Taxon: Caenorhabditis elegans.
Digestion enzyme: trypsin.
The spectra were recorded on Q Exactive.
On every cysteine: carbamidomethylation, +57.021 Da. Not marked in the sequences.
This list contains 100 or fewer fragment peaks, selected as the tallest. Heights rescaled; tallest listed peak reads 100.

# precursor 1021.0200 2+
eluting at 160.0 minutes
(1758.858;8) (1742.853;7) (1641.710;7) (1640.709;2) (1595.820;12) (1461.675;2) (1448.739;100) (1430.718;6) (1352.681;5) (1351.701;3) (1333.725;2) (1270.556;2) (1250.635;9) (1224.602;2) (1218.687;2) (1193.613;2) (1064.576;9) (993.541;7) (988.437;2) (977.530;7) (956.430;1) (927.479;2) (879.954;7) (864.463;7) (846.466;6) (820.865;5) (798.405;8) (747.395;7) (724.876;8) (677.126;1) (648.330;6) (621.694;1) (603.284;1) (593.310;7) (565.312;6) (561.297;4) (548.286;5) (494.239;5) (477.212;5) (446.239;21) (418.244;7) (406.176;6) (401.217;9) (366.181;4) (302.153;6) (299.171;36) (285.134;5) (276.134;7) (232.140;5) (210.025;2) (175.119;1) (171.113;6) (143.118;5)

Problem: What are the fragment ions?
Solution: [(143.118, "a2"), (171.113, "b2"), (175.119, "y1"), (232.140, "y2"), (276.134, "internal QF"), (299.171, "b3"), (418.244, "a4"), (446.239, "b4"), (561.297, "y5"), (565.312, "a5"), (593.310, "b5"), (648.330, "y6"), (724.876, "y14++"), (747.395, "y7"), (798.405, "y15++"), (846.466, "y8"), (993.541, "y9"), (1064.576, "y10"), (1193.613, "y11"), (1250.635, "y12"), (1430.718, "y14-H2O"), (1448.739, "y14"), (1595.820, "y15"), (1742.853, "y16")]

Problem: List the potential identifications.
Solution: AVQFFPTGEAFVVSSIEGR
Confidence: very strong
Runners-up: none close
Probable co-eluting peptide: MGIVPSWGGAEYMEGIMGR, 2+, precursor 1020.98. Ions: b3 302.153, y8 956.430, y12 1270.556, y15 1640.709